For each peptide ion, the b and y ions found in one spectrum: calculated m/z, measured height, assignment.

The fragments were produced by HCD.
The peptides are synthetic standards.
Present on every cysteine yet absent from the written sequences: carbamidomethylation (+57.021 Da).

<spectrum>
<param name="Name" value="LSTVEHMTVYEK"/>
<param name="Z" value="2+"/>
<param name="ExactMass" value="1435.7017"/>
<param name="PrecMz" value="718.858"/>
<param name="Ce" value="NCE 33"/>
<masses>147.1128 201.1234 276.1554 302.1711 401.2395 439.2187 450.2182 454.2207 518.7421 530.2820 538.2871 568.2762 618.8001 639.3348 645.8054 662.3161 667.3409 770.3753 798.3815 899.4291 907.4342 998.4976 1036.4768 1135.5452 1161.5609 1236.5929 1290.6035 1323.6249</masses>
<heights>100 57 54 19 5 81 3 38 24 3 28 31 70 66 2 81 27 73 33 28 96 29 82 32 20 23 18 15</heights>
<label>"y1" "b2" "y2" "b3" "b4" "y3" "b8^2+" "y7^2+" "y8^2+" "b5" "y4" "y9^2+" "y10^2+" "y5" "b11^2+" "y11^2+" "b6" "y6" "b7" "b8" "y7" "b9" "y8" "y9" "b10" "y10" "b11" "y11"</label>
</spectrum>

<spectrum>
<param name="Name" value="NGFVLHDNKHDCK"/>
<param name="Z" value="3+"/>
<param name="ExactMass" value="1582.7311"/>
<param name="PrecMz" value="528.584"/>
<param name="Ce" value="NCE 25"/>
<masses>147.1128 172.0717 280.1183 307.1435 319.1401 401.1872 418.2085 422.1704 458.7007 527.2302 559.2293 583.7722 633.3064 639.3047 706.8406 735.3513 783.3784 801.3672 897.4213 916.3942</masses>
<heights>3 23 5 33 32 22 7 3 5 29 8 52 100 29 58 52 5 1 1 3</heights>
<label>"y1" "b2" "y4^2+" "y2" "b3" "y6^2+" "b4" "y3" "y7^2+" "y8^2+" "y4" "y9^2+" "y10^2+" "b11^2+" "y11^2+" "y12^2+" "b7" "y6" "b8" "y7"</label>
</spectrum>

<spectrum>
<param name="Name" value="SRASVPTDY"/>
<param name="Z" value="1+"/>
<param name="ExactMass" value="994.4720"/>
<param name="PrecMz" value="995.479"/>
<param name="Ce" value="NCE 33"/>
<masses>244.1404 297.1081 315.1775 398.1558 402.2096 495.2086 501.2780 594.2770 699.3784 814.4053</masses>
<heights>8 2 4 2 7 47 15 3 3 100</heights>
<label>"b2" "y2" "b3" "y3" "b4" "y4" "b5" "y5" "b7" "b8"</label>
</spectrum>

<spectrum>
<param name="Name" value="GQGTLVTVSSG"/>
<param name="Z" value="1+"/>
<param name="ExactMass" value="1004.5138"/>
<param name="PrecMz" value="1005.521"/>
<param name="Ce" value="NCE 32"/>
<masses>163.0713 186.0873 243.1088 250.1034 344.1565 349.1718 450.2195 457.2405 549.2878 556.3090 657.3566 662.3719 756.4250 843.4570 930.4891</masses>
<heights>5 68 35 59 76 24 22 100 24 95 78 11 41 11 5</heights>
<label>"y2" "b2" "b3" "y3" "b4" "y4" "y5" "b5" "y6" "b6" "b7" "y7" "b8" "b9" "b10"</label>
</spectrum>

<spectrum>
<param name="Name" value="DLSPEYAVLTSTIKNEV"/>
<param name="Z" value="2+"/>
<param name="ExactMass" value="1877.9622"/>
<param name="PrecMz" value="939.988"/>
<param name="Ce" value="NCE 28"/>
<masses>118.0863 229.1183 247.1288 316.1503 361.1718 413.2031 489.2667 542.2457 602.3508 669.3692 703.3985 705.3090 776.3461 782.4169 790.4305 816.9276 825.9329 875.4146 881.4489 891.4782 988.4986 1004.5623 1089.5463 1103.6306 1174.6677 1176.5782 1337.7311 1466.7737 1563.8264</masses>
<heights>1 45 2 26 10 2 46 9 14 1 14 11 19 100 29 7 15 27 7 41 11 49 7 24 20 1 10 1 2</heights>
<label>"y1" "b2" "y2" "b3" "y3" "b4" "y4" "b5" "y5" "y12^2+" "y6" "b6" "b7" "y14^2+" "y7" "b15^2+" "y15^2+" "b8" "b16^2+" "y8" "b9" "y9" "b10" "y10" "y11" "b11" "y12" "y13" "y14"</label>
</spectrum>

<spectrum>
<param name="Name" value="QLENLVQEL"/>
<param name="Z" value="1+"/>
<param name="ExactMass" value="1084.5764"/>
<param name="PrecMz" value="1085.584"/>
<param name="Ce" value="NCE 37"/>
<masses>132.1019 242.1499 371.1925 485.2354 598.3195 697.3879</masses>
<heights>20 72 100 38 21 6</heights>
<label>"y1" "b2" "b3" "b4" "b5" "b6"</label>
</spectrum>

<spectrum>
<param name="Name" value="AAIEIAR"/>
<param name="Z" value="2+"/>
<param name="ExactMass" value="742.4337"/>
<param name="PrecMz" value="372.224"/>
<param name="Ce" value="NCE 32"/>
<masses>143.0815 175.1190 246.1561 256.1656 301.1870 359.2401 488.2827 601.3668 672.4039</masses>
<heights>19 43 12 3 2 52 100 51 12</heights>
<label>"b2" "y1" "y2" "b3" "y5^2+" "y3" "y4" "y5" "y6"</label>
</spectrum>

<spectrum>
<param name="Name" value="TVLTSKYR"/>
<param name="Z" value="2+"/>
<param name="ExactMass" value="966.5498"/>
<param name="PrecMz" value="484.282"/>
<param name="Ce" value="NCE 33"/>
<masses>175.1190 201.1234 277.1583 314.2074 327.6821 338.1823 384.2242 433.7584 466.2773 553.3093 654.3569 767.4410 866.5094</masses>
<heights>23 47 1 2 7 5 22 4 6 31 69 100 3</heights>
<label>"y1" "b2" "y4^2+" "b3" "y5^2+" "y2" "y6^2+" "y7^2+" "y3" "y4" "y5" "y6" "y7"</label>
</spectrum>

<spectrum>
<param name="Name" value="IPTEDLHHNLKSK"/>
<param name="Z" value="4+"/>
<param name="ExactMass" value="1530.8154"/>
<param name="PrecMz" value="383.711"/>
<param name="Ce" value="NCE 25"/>
<masses>147.1128 211.1441 234.1448 288.4997 326.1944 362.2398 363.7165 432.2459 441.2344 473.5844 475.3239 488.7880 529.2567 546.3015 556.2613 589.3668 610.8228 661.3466 726.4257 863.4846</masses>
<heights>6 2 11 3 18 3 15 9 11 100 2 15 3 15 5 7 21 40 8 2</heights>
<label>"y1" "b2" "y2" "y7^3+" "y8^3+" "y3" "y6^2+" "y7^2+" "b4" "y12^3+" "y4" "y8^2+" "b9^2+" "y9^2+" "b5" "y5" "y10^2+" "y11^2+" "y6" "y7"</label>
</spectrum>

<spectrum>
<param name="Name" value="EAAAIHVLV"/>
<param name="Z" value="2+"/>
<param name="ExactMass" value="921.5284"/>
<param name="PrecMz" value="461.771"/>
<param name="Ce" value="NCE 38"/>
<masses>118.0863 201.0870 231.1703 272.1241 297.1557 343.1612 467.2976 580.3817 593.3042 651.4188 692.3726 722.4559</masses>
<heights>100 61 34 20 37 12 56 12 12 10 7 10</heights>
<label>"y1" "b2" "y2" "b3" "b6^2+" "b4" "y4" "y5" "b6" "y6" "b7" "y7"</label>
</spectrum>